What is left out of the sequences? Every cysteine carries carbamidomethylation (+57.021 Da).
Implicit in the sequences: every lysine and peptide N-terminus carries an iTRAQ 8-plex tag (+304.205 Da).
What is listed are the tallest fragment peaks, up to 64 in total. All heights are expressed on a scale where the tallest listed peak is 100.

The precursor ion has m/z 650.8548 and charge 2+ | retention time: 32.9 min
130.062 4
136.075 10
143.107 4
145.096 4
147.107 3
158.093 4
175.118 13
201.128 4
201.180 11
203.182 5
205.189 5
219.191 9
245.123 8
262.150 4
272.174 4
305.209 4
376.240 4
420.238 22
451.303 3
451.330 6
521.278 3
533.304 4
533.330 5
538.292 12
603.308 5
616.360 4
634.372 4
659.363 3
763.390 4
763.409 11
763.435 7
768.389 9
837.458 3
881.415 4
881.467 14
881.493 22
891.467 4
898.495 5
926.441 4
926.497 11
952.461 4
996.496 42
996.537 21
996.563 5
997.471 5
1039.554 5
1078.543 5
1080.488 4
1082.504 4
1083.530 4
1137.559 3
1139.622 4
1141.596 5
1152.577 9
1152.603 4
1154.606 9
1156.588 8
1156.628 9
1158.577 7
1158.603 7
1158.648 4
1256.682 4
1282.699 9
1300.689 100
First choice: DLTEYLSR
Confidence: confident, 99%
Modifications: only the fixed ones
Formula: C50[13C]7H93N14[15N]O19
Bonds covered: 6 of 7
Protein match: RRM domain-containing protein (HNRNPDL, A0ABI7Z3V7)
Protein's organism: Felis catus
Neutral mass: 1299.695 Da
Fragment assignments: 136.075 imm Y, 158.093 y1-NH3, 175.118 y1, 245.123 y2-NH3, 262.150 y2, 305.209 cleaved tag, 420.238 b1, 538.292 y4, 616.360 b3-H2O, 634.372 b3, 763.409 b4, 768.389 y6, 881.467 y7, 1039.554 b6

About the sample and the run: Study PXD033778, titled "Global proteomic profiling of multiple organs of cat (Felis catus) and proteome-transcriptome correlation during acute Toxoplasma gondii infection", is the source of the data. Material from Felis catus was analysed. The sample: time: 7 days post-infection. Proteins were digested with trypsin. Acquisition was done on TripleTOF 5600.